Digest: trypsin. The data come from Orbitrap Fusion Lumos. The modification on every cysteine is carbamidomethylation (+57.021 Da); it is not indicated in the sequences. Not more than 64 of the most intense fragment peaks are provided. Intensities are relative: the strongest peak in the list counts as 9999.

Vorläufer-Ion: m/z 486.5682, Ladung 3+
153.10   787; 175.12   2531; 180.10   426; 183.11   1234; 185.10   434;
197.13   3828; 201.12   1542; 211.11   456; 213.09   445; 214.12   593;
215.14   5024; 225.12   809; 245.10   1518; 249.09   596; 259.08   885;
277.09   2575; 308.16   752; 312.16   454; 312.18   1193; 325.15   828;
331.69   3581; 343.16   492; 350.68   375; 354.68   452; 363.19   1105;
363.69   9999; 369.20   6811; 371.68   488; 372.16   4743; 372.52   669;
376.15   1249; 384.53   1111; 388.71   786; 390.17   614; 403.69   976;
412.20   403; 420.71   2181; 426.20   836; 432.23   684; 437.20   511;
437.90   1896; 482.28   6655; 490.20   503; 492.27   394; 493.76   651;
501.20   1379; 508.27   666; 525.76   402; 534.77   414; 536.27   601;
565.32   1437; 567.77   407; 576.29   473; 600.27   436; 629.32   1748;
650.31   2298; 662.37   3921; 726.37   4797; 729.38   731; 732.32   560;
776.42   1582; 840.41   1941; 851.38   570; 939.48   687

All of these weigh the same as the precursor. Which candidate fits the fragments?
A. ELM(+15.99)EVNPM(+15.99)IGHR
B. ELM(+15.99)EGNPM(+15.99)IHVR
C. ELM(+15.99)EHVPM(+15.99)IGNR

A, ELM(+15.99)EVNPM(+15.99)IGHR.

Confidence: near certain
Annotation: {"363.69": "y6++", "369.20": "y3", "482.28": "y4", "215.14": "a2", "726.37": "y6", "372.16": "b3-H2O", "662.37": "y6-CH4SO", "331.69": "y6-CH4SO++", "277.09": "int. M(+15.99)E", "175.12": "y1", "420.71": "y7++", "840.41": "y7", "629.32": "y5", "776.42": "y7-CH4SO", "245.10": "int. PM(+15.99)", "565.32": "y5-CH4SO", "501.20": "b4-H2O", "376.15": "int. M(+15.99)EV", "312.18": "y2", "259.08": "int. M(+15.99)E-H2O", "325.15": "int. EVN-H2O", "225.12": "b2-H2O", "388.71": "y7-CH4SO++", "939.48": "y8", "390.17": "b3", "249.09": "int. M(+15.99)E-CO", "214.12": "int. VN", "732.32": "b6", "490.20": "int. M(+15.99)EVN", "343.16": "int. EVN", "600.27": "b5-H2O", "185.10": "y3++", "534.77": "y9++", "412.20": "y7-NH3++", "525.76": "y9-H2O++"}